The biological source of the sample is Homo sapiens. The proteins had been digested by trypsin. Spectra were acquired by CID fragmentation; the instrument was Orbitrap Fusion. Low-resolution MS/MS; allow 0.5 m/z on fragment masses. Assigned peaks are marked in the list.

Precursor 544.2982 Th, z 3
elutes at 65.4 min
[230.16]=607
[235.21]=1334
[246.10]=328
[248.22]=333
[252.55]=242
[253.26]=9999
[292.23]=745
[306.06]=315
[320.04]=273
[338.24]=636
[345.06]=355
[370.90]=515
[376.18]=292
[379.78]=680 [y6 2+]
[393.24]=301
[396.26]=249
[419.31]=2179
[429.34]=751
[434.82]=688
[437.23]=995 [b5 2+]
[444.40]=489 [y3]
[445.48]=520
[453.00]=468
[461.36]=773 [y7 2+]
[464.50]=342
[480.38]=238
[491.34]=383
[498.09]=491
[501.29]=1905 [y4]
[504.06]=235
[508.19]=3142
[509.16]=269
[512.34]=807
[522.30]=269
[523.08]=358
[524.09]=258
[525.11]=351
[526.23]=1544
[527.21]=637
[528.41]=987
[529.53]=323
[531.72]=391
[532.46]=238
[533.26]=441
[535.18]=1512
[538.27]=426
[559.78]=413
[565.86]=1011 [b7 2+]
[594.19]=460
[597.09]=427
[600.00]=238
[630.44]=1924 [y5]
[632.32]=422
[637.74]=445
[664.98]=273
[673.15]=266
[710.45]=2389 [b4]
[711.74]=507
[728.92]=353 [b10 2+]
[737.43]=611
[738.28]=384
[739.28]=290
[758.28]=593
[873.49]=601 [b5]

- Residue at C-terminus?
  Arginine (R).

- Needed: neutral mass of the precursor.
  1629.873 Da = 3 × (m/z − 1.00728).

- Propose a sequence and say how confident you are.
  (tmt)-GFYIYQEGVK(ac)R
P(correct): 99%

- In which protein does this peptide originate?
  Trifunctional enzyme subunit alpha, mitochondrial (HADHA, P40939), residues 635 to 645.

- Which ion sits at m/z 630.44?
  Peak at m/z 630.44, assigned y5: the last 5 residues (EGVKR), charge 1+.

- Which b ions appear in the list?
  b4, b5, b7 and b10.